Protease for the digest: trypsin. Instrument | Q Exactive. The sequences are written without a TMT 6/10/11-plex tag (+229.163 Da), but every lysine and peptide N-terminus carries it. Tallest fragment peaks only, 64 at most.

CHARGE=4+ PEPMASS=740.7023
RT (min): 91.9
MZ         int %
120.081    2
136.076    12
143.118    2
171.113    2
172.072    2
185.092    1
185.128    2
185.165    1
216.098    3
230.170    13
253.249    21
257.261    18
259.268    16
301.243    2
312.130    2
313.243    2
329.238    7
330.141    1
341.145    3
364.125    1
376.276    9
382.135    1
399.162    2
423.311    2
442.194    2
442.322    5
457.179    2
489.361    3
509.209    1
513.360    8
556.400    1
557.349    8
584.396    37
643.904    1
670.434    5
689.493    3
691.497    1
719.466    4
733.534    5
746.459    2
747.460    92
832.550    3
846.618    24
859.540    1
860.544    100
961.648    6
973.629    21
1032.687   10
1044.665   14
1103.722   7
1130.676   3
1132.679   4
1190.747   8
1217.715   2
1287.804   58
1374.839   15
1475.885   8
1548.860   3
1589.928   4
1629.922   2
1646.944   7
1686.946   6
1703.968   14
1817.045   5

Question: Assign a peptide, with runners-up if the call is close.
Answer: VIAAYLLAVLGGNTSPSAADIKK
Confidence in the match: almost certain
Runners-up: nothing close

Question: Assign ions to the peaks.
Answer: b6 (860.544) | b5 (747.460) | y8 (1287.804) | b4 (584.396) | y3 (846.618) | b7 (973.629) | y9 (1374.839) | y13 (1703.968) | b8 (1044.665) | tag ion (230.170) | immonium Y (136.076) | y5 (1032.687) | y1 (376.276) | b3 (513.360) | y7 (1190.747) | y10 (1475.885) | y6 (1103.722) | b1 (329.238) | y12 (1646.944) | y4 (961.648) | y13-NH3 (1686.946) | b2 (442.322) | y14 (1817.045) | y2 (733.534) | a5 (719.466) | y11 (1589.928) | a6 (832.550) | internal NT (216.098) | a1 (301.243) | y12-NH3 (1629.922) | internal AV (171.113) | internal GN (172.072) | internal AV-CO (143.118) | internal PSAAD (442.194) | internal IA (185.128) | internal GGNT (330.141) | internal SP (185.092) | a4 (556.400)

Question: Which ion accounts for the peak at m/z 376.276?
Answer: m/z: 376.276 | Ion: y1 | Description: the last residue (K), charge 1+